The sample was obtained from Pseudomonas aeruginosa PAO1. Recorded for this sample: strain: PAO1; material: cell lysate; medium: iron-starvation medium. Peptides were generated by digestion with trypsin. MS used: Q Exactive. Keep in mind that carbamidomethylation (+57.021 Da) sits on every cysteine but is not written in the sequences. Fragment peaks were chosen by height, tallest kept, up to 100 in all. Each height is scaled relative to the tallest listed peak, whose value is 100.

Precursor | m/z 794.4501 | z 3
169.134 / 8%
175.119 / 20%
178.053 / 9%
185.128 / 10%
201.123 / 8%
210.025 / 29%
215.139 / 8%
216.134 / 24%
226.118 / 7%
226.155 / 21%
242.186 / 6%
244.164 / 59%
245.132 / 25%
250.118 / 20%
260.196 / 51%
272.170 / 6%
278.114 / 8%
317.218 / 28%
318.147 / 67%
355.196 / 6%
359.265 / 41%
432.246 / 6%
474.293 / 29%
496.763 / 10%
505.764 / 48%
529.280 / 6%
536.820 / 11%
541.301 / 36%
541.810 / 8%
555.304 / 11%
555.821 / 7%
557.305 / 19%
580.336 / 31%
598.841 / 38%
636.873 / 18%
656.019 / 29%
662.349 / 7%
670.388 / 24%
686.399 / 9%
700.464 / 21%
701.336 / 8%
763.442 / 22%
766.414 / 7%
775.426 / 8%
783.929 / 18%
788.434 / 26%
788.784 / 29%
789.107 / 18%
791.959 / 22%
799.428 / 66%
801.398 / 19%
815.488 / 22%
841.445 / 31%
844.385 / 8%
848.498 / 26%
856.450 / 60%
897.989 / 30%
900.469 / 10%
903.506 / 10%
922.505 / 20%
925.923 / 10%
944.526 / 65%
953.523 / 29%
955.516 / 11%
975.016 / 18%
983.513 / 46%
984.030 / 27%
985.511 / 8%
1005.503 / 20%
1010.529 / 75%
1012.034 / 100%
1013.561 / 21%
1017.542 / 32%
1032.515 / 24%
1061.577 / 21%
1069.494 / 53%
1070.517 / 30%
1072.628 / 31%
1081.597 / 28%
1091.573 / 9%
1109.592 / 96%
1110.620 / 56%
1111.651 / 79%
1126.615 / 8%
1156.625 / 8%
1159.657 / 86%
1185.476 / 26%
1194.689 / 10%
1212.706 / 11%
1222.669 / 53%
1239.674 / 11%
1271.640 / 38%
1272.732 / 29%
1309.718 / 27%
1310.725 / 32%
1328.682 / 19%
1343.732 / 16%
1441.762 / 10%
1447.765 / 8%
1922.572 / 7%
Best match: IGRTEIEGPGVLSKEDIIDVLK
Confidence: almost certain
Precursor error: +3.0 ppm
Bonds covered: 16 of 21
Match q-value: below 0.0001
Organism: Pseudomonas aeruginosa
Measured neutral mass: 2380.328 Da
Peaks accounted for:
int(LS) 201.12
int(SK) 216.13
y2-18 242.19
y2 260.20
y3 359.27
y4 474.29
b10-18^2 496.76
b10^2 505.76
y9^2 536.82
b11^2 555.30
b5 557.31
y10^2 580.34
y11^2 636.87
b6 670.39
y12^2 686.40
y6 700.46
y14^2 763.44
b15-17^2 775.43
b15^2 783.93
prec-18^3 788.43
prec-17^3 788.78
y15^2 791.96
b7 799.43
y7 815.49
b16^2 841.45
b8 856.45
b17^2 897.99
y8 944.53
b9 953.52
b10 1010.53
b19^2 1012.03
b20^2 1061.58
y9 1072.63
a11 1081.60
b11-18 1091.57
b11 1109.59
y10 1159.66
a12 1194.69
b12 1222.67
y11 1272.73
b13 1309.72
b13 isotope 1310.73